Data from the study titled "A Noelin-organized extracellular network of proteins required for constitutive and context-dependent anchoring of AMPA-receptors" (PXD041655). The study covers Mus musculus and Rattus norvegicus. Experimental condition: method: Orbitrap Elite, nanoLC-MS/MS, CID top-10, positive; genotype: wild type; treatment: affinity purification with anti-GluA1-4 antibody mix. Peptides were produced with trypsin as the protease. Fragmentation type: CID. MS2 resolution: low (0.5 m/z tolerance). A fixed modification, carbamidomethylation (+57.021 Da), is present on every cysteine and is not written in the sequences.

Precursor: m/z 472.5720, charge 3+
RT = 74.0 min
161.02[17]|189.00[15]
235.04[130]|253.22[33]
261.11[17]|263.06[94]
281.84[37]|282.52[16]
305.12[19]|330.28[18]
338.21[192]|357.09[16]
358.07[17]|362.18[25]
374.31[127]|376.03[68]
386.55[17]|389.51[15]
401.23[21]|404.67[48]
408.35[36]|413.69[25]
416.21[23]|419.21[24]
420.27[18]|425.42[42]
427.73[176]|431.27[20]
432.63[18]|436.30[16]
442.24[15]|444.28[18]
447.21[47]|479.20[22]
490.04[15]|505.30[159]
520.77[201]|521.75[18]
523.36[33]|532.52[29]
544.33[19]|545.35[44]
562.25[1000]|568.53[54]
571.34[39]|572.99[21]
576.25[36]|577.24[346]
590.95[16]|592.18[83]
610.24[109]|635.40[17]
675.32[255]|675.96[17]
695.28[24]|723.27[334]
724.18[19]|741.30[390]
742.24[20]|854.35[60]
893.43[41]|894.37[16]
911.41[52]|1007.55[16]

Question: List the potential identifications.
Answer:
1. DFIFSMLGMVQK (99%)

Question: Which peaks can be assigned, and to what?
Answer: y3 374.31 | y4 505.30 | y4 2+ 253.22 | y5 562.25 | y5 2+ 281.84 | y6 675.32 | y6 2+ 338.21 | y9 2+ 520.77 | y10 2+ 577.24 | b2 263.06 | b3 376.03 | b4 523.36 | b5 610.24 | b6 741.30 | b7 854.35 | b7 2+ 427.73 | b8 911.41 | b10 2+ 571.34 | b5-H2O 592.18 | b6-H2O 723.27 | b6-H2O 2+ 362.18 | a2 235.04 | b6-H2O 13C 724.18 | b6 13C 742.24

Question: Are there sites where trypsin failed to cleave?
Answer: No missed sites.

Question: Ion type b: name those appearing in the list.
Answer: b2, b3, b4, b5, b6, b7, b8 and b10.

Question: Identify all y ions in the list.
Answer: y3, y4, y5, y6, y9 and y10.

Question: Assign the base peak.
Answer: m/z 562.25 is due to y5, that is, the last 5 residues (GMVQK), charge 1+.